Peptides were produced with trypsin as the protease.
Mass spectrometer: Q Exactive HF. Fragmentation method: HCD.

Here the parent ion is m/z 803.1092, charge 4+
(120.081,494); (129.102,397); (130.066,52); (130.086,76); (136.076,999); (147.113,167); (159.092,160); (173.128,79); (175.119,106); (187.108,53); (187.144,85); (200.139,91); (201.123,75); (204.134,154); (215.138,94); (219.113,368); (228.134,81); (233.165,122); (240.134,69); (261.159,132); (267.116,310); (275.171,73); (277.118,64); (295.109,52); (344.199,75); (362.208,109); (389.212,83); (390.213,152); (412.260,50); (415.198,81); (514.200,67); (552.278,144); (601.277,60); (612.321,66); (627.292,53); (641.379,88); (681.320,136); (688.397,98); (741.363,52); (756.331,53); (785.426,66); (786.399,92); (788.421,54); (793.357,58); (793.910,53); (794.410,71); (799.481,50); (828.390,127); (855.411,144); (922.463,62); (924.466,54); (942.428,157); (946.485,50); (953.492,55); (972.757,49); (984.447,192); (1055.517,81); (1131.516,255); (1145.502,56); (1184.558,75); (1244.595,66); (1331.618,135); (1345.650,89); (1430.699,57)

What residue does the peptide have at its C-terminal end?
That is lysine (K).

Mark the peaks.
mz,ion
147.11,y1 +K
204.13,y2 +G
275.17,y3 +A
389.21,y4 +N
552.28,y5 +Y
681.32,y6 +E
828.39,y7 +F
942.43,y8 +N
1055.52,y9 +I
1184.56,y10 +E
1331.62,y11 +F
1430.70,y12 +V
295.11,b2 +YM
129.10,y1-H2O
130.09,y1-NH3
187.11,y2-NH3
267.12,a2
200.14,IN-CO internal
228.13,IN internal
277.12,FE internal
514.20,DNFH internal
120.08,F immonium
136.08,Y immonium

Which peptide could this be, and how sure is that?
YMDNFHIEGDGNEEKVFEINFEYNAGK
Probability correct: 0.99